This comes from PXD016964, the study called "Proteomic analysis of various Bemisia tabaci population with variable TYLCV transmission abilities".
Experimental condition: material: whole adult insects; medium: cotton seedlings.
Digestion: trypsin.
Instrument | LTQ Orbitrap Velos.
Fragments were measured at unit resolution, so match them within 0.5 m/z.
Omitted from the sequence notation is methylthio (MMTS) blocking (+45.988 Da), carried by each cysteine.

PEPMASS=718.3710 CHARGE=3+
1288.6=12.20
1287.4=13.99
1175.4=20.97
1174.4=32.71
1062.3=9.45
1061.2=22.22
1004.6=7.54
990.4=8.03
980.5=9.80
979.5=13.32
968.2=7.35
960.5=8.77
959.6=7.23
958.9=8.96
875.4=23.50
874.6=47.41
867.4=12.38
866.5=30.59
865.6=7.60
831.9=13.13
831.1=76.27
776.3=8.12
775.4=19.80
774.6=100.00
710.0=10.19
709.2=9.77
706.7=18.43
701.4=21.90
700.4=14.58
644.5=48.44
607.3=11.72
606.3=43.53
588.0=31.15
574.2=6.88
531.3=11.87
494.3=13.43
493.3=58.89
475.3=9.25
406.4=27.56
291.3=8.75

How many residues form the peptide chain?
It has 20 residues.

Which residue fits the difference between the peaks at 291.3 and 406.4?
Peak-to-peak difference 115.1; matches aspartate (D), residue mass 115.0.

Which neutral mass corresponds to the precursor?
Neutral mass: 2152.091 Da; formula: (m/z − 1.00728) × 3.

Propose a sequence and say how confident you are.
FAEVDDVVDAIIFLLSDGSK
Est. probability: 0.99

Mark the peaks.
{"y3": 291.3, "y4": 406.4, "y5-H2O": 475.3, "y5": 493.3, "y5 M+1": 494.3, "b10++": 531.3, "y11-NH3++": 574.2, "b11++": 588.0, "y6": 606.3, "y6 M+1": 607.3, "b12++": 644.5, "y7-H2O": 701.4, "b14++": 774.6, "b15++": 831.1, "b16-H2O++": 865.6, "y8": 866.5, "y8 M+1": 867.4, "b16++": 874.6, "b18++": 960.5, "y18++": 968.2, "y9": 979.5, "y9 M+1": 980.5, "b9": 990.4, "b10": 1061.2, "b10 M+1": 1062.3, "b11": 1174.4, "b11 M+1": 1175.4, "b12": 1287.4, "b12 M+1": 1288.6}